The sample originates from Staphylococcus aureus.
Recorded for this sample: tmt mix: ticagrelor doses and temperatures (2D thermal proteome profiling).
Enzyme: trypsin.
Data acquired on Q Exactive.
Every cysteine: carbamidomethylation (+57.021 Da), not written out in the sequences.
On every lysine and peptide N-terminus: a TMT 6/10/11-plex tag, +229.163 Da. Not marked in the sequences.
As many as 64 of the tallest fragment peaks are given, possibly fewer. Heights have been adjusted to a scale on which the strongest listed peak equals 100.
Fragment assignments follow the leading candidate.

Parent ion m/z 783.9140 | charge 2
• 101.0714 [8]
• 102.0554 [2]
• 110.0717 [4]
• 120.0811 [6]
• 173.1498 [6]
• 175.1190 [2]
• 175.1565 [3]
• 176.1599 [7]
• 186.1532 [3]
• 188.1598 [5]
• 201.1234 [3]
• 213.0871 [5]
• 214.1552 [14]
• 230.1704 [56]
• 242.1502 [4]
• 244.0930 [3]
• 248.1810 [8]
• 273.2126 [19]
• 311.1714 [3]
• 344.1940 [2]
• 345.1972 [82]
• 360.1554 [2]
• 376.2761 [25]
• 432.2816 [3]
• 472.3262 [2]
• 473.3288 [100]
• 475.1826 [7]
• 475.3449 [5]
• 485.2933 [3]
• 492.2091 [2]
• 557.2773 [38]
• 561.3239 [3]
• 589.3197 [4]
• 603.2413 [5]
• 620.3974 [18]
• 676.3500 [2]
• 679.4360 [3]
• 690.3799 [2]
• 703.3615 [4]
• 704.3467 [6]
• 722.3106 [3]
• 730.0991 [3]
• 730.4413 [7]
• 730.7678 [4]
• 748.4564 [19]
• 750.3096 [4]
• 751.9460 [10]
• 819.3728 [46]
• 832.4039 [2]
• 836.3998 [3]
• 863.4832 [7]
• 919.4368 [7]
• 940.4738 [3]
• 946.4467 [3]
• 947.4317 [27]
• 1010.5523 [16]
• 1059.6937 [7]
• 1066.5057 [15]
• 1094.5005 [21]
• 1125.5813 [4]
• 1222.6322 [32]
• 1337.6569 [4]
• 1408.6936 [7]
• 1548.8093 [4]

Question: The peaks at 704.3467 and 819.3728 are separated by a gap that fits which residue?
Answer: It works out to 115.0261, which fits aspartate (D) (residue mass 115.0269).

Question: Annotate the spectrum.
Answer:
376.2761: y1
473.3288: y2
620.3974: y3
748.4564: y4
863.4832: y5
1010.5523: y6
1125.5813: y7
1222.6322: y8
345.1972: b1
557.2773: b3
704.3467: b4
819.3728: b5
947.4317: b6
1094.5005: b7
730.4413: y4-H2O
676.3500: a4
919.4368: a6
1066.5057: a7
213.0871: PD internal
244.0930: DQ internal
360.1554: PDF internal
475.1826: PDFD internal
603.2413: PDFDQ internal
750.3096: PDFDQF internal
101.0714: imm Q
120.0811: imm F
230.1704: cleaved tag

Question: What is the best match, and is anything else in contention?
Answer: DPDFDQFPK 99%